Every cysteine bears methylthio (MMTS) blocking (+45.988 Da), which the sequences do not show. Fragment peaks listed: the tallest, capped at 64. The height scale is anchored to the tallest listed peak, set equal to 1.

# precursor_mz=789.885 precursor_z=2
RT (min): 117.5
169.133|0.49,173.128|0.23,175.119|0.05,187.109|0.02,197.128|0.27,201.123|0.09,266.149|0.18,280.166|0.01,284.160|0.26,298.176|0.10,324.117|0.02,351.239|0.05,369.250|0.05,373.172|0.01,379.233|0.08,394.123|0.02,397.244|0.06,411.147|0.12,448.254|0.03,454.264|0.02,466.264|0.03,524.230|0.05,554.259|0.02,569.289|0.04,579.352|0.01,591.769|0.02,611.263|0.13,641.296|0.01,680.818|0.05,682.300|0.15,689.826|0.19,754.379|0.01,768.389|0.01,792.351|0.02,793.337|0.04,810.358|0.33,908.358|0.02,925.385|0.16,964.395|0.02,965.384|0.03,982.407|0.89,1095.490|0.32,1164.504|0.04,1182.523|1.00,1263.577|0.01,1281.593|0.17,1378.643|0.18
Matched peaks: {"internal PV-CO": 169.133, "a(2)": 173.128, "y(1)": 175.119, "internal VS": 187.109, "internal PV": 197.128, "b(2)": 201.123, "internal PVS-H2O": 266.149, "b(3)-H2O": 280.166, "internal PVS": 284.160, "b(3)": 298.176, "y(2)": 324.117, "a(4)": 369.250, "internal SLGD": 373.172, "b(4)-H2O": 379.233, "y(3)-NH3": 394.123, "b(4)": 397.244, "y(3)": 411.147, "internal PVSLG": 454.264, "b(5)-H2O": 466.264, "y(4)": 524.230, "internal PVSLGD": 569.289, "b(6)-H2O": 579.352, "y(11)(2+)": 591.769, "y(5)": 611.263, "y(12)(2+)": 641.296, "y(13)-H2O(2+)": 680.818, "y(6)": 682.300, "y(13)(2+)": 689.826, "y(7)-H2O": 792.351, "y(7)-NH3": 793.337, "y(7)": 810.358, "y(8)-NH3": 908.358, "y(8)": 925.385, "y(9)-H2O": 964.395, "y(9)-NH3": 965.384, "y(9)": 982.407, "y(10)": 1095.490, "y(11)-H2O": 1164.504, "y(11)": 1182.523, "y(12)-H2O": 1263.577, "y(12)": 1281.593, "y(13)": 1378.643}
Likeliest peptide: SLPVSLGDQASISCR, 99%
Share of listed intensity explained: 98%; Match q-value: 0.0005; Order not fixed by the main ion series: S1-L2

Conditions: Organism of origin: Homo sapiens. Conditions of this sample: strain: HEK293T; material: cells (anti-FLAG immunoprecipitate); time: 48 h after transfection; extract: glycine eluate, trypsin digest. The proteins underwent trypsin digestion. The peptide ions were fragmented by HCD; the mass spectrometer was Q Exactive.